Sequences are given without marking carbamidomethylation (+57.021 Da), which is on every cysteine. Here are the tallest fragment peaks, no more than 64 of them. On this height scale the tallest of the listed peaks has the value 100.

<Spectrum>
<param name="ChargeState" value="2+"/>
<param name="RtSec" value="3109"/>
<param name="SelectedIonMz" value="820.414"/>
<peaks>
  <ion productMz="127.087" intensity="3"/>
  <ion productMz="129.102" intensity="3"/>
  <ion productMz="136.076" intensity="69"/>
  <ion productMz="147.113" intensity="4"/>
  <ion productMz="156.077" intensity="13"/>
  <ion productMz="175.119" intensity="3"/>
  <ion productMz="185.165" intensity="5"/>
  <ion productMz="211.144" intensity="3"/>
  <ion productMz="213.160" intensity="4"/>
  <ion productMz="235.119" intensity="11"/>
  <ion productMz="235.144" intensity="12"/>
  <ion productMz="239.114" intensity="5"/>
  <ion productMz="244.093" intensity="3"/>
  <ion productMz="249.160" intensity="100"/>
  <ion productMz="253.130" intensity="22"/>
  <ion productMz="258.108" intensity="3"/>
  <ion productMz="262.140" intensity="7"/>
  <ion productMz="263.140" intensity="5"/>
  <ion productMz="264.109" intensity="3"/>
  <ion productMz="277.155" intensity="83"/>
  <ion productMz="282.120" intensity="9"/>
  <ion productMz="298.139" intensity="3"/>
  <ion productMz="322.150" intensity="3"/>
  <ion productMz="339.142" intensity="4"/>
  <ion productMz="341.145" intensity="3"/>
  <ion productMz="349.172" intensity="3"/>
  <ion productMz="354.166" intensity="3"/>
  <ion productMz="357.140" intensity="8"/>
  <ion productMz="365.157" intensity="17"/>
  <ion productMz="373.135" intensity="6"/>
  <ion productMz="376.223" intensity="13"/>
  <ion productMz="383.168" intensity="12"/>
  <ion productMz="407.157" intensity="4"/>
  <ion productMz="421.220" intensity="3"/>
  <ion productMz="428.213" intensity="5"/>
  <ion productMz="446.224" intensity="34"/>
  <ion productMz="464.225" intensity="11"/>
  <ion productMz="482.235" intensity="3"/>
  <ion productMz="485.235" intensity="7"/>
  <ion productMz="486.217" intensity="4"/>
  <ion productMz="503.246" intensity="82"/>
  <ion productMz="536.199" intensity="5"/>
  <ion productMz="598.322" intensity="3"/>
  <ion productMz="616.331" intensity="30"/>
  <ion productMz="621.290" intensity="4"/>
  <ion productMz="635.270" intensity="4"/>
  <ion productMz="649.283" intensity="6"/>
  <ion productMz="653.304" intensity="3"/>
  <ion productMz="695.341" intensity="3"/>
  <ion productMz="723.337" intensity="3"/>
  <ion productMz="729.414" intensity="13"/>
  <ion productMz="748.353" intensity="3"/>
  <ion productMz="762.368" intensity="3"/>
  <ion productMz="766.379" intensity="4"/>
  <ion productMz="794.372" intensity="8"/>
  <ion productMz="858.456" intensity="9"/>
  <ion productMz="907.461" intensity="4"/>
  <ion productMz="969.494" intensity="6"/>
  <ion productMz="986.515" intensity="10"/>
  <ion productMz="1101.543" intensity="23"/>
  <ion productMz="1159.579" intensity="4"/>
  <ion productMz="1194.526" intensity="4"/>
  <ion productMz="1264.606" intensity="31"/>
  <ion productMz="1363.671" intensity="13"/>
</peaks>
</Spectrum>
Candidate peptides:
* YLVYDQELLGPSDK: near certain
Elemental formula: C75H114N16O25 | Intensity explained: 77% | Backbone bonds with an ion: 12 of 13 | Protein's organism: Homo sapiens | Neutral mass: 1638.813 Da
Peaks accounted for: 129.102 -> y1-H2O; 136.076 -> immonium Y; 147.113 -> y1; 185.165 -> int(LV-CO); 213.160 -> int(LV); 235.144 -> int(VY-CO); 244.093 -> int(DQ); 249.160 -> a2; 258.108 -> int(QE); 262.140 -> y2; 263.140 -> int(VY); 277.155 -> b2; 349.172 -> y3; 357.140 -> int(GPSD); 373.135 -> int(DQE); 376.223 -> b3; 407.157 -> int(YDQ); 421.220 -> y8-NH3^2; 428.213 -> y4-H2O; 446.224 -> y4; 485.235 -> y5-H2O; 486.217 -> y5-NH3; 503.246 -> y5; 536.199 -> int(YDQE); 598.322 -> y6-H2O; 616.331 -> y6; 729.414 -> y7; 858.456 -> y8; 969.494 -> y9-NH3; 986.515 -> y9; 1101.543 -> y10; 1264.606 -> y11; 1363.671 -> y12

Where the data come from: Source species: Homo sapiens. Sample details: clinical group: histologically normal; time: adult; material: monocytes; extract: basic reversed-phase peptide fractionation; method: basic reversed-phase fractionation, LTQ Orbitrap Elite; fraction: 11. Precursors were fragmented using HCD.